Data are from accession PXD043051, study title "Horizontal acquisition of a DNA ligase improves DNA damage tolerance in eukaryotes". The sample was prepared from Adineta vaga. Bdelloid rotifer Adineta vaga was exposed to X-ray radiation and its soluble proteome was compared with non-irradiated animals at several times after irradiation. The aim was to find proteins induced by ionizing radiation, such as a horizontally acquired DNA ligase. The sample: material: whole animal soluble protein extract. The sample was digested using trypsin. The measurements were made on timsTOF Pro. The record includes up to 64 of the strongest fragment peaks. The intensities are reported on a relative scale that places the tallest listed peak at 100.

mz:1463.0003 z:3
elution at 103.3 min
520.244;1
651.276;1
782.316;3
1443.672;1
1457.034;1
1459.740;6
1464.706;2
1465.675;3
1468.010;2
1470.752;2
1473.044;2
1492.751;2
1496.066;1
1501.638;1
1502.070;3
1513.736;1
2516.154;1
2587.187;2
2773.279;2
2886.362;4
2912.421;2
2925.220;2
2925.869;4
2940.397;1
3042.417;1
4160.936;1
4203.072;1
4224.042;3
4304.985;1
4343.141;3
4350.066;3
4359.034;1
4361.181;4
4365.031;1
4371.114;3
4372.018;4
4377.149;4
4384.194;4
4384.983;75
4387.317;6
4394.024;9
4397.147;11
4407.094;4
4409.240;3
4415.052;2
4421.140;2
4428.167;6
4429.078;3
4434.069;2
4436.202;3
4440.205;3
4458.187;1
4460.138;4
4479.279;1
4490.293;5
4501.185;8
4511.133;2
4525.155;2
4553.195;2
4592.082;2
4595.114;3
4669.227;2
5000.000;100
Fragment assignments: 520.244 (y4); 651.276 (y5); 782.316 (y6); 1443.672 (b23++); 1501.638 (y12); 2516.154 (b20); 2587.187 (b21); 2773.279 (b22); 2886.362 (b23)
Top candidate: EHIELLENLYQYYYDLSEAEAWLGEQELYMMSEER
Assignment confidence: 30%
Lower-ranked matches: EHLELLENLYQYYYDLSEAEAWLGEQELYMMSEER - 30%